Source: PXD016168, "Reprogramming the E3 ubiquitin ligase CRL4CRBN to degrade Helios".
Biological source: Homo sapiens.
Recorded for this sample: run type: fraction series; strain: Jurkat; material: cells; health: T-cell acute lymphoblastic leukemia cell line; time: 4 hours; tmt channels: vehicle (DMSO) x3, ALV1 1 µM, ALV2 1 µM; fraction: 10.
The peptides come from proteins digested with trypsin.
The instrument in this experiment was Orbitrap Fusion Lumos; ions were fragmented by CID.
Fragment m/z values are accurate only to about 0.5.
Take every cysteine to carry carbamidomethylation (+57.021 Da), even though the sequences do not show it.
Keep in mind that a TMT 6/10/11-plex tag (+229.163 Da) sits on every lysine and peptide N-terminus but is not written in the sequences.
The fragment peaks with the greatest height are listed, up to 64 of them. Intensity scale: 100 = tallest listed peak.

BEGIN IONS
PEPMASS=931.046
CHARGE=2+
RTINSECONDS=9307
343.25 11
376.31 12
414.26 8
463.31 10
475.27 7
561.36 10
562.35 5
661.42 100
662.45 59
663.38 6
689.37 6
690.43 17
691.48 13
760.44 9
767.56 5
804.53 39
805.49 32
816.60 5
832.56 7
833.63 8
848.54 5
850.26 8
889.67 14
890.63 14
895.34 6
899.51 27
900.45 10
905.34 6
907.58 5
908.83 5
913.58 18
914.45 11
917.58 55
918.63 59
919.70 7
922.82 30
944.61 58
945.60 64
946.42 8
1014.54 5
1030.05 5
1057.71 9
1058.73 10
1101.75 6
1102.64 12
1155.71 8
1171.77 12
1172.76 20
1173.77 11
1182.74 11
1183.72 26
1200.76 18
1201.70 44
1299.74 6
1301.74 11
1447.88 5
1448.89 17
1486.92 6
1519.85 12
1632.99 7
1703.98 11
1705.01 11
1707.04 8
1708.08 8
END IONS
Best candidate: LAFENLPSVPTSK
Match probability: 99%
Molecular formula: C80[13C]8H143N17[15N]2O24 | Theoretical neutral mass: 1860.0762 Da | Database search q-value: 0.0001 | Protein's organism: Homo sapiens
Fragment assignments:
* 661.42 = y4
* 944.61 = y7
* 917.58 = b6
* 804.53 = b5
* 899.51 = b6-H2O
* 1183.72 = b9-NH3
* 1172.76 = a9
* 1200.76 = b9
* 690.43 = b4
* 376.31 = y1
* 1171.77 = y9
* 343.25 = b1
* 1182.74 = b9-H2O
* 463.31 = y2
* 561.36 = b3
* 900.45 = b6-H2O M+1
* 1057.71 = y8
* 760.44 = y5
* 414.26 = b2
* 1101.75 = b8
* 1014.54 = b7
* 1447.88 = y11
* 562.35 = b3 M+1